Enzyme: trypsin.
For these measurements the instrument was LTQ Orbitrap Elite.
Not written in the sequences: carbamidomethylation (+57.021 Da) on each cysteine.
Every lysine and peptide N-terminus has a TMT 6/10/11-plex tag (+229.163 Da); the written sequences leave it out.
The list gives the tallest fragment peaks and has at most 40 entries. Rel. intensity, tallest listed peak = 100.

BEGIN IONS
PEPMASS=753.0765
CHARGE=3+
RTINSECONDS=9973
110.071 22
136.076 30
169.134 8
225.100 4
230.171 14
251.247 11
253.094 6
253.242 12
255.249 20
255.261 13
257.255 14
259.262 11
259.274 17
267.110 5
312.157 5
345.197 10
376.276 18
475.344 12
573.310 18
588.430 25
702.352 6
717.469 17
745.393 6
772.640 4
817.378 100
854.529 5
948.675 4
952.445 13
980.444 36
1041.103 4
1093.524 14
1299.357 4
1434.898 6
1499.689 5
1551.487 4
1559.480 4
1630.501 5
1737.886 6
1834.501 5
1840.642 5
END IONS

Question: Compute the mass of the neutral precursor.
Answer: That works out to 2256.208 Da: (m/z − 1.00728) × 3.

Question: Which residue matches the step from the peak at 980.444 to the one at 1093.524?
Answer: Difference 113.080, in line with leucine or isoleucine (L/I) (residue mass 113.084).

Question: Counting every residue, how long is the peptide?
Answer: 15 residues in total.

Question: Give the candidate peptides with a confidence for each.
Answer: {"DIDEDYLPVNHELVK": 0.99}

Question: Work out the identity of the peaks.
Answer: Imm-H = 110.07 | Imm-Y = 136.08 | whole tag = 230.17 | int HE = 267.11 | b_1 = 345.20 | y_1 = 376.28 | y_2 = 475.34 | b_3 = 573.31 | y_3 = 588.43 | b_4 = 702.35 | y_4 = 717.47 | b_5 = 817.38 | y_5 = 854.53 | a_6 = 952.45 | b_6 = 980.44 | b_7 = 1093.52

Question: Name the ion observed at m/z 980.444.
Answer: m/z 980.444 is b_6: the first 6 residues (DIDEDY), charge 1+.

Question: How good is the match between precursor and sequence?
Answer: Error in ppm: +1.5 (calculated m/z 753.0754).